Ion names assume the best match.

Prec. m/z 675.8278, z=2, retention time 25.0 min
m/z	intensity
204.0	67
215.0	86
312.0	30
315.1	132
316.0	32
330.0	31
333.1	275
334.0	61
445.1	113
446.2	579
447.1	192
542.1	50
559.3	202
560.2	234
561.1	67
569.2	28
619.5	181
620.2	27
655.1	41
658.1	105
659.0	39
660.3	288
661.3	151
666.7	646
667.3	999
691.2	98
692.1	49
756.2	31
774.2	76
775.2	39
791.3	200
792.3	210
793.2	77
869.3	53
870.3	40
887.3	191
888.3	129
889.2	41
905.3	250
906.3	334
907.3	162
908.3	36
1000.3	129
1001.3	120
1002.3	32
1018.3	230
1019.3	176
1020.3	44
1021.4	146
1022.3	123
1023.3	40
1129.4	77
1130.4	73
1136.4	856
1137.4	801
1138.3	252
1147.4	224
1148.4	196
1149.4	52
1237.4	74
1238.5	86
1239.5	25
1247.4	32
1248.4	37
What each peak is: precursor-H2O++ (666.7), b6+ (560.2), b11+ (1147.4), y7+ (791.3), b11+ isotope (1148.4), y3-NH3+ (315.1), a5+ (445.1), b11-H2O+ (1129.4), y7-NH3+ (774.2), y2+ (204.0), b6-H2O+ (542.1), y7-NH3+ isotope (775.2)
Peptide call: NSEAASETQTKGK
Est. probability: 60%
Not ruled out: EWEDSKRWSK (10%)
More than one sequence is compatible with the scan.
Neutral mass: 1349.641 Da

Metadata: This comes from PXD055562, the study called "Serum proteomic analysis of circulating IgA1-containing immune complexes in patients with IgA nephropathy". Species sampled: Homo sapiens. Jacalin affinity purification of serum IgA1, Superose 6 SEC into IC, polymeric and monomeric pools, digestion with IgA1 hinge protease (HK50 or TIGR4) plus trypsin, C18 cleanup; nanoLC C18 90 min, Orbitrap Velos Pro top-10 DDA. Enzymatic digestion was performed using trypsin. Spectra were acquired on LTQ Orbitrap Velos. The fragment scans are low resolution (about ±0.5 m/z).